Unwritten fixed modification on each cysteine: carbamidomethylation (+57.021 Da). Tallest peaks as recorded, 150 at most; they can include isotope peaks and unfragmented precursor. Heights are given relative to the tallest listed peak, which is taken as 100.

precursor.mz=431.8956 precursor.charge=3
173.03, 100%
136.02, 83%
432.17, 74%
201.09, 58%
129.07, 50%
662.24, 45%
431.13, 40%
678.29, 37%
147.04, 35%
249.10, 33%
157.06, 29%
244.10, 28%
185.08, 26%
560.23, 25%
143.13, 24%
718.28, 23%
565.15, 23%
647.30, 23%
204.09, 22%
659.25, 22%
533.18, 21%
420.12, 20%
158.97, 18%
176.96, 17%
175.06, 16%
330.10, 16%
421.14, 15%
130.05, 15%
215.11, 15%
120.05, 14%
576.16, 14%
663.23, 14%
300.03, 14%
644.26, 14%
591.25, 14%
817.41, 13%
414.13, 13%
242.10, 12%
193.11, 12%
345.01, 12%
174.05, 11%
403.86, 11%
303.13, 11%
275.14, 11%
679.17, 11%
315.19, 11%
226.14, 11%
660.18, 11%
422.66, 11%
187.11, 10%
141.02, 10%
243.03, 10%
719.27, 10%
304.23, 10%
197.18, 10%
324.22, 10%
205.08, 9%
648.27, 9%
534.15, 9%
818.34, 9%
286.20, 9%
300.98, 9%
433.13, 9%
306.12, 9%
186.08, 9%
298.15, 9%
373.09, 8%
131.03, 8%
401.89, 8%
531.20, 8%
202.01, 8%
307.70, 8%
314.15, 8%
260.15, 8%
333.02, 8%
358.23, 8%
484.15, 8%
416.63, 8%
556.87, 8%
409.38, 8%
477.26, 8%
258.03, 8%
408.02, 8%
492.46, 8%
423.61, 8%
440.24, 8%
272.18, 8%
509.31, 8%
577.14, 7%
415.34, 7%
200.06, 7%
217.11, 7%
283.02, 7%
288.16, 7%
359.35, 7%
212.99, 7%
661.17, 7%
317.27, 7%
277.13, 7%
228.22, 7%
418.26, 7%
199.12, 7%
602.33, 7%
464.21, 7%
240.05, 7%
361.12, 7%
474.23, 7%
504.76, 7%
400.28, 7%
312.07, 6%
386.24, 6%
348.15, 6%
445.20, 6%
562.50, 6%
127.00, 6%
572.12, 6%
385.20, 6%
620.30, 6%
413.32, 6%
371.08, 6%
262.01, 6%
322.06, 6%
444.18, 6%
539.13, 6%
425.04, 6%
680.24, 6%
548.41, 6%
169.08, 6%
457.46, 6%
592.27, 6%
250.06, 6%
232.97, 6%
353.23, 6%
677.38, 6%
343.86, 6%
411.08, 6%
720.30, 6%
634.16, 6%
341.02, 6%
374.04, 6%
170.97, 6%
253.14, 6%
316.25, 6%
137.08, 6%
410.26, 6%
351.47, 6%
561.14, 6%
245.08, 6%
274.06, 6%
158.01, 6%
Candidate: YLAEVAAGDEKK [99%]
Mods: none
Bonds covered: 5 of 11
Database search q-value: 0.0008
Neutral mass: 1292.665 Da
Annotation: 136.02 is Y immonium | 129.07 is y1-H2O | 147.04 is y1 | 249.10 is a2 | 718.28 is y7 or b7 | 647.30 is y6 or b6 | 330.10 is b3-H2O | 576.16 is y5 or b5 | 817.41 is y8 | 275.14 is y2 | 324.22 is y6(2+) or b6(2+) | 477.26 is b4 | 277.13 is b2 | 348.15 is b3

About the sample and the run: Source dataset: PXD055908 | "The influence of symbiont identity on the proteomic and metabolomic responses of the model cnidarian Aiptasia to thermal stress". Sample organism: Exaiptasia diaphana. For digestion, trypsin was used. The peptide ions were fragmented by HCD; the mass spectrometer was Orbitrap Fusion Lumos. Fragments were measured at unit resolution, so match them within 0.5 m/z.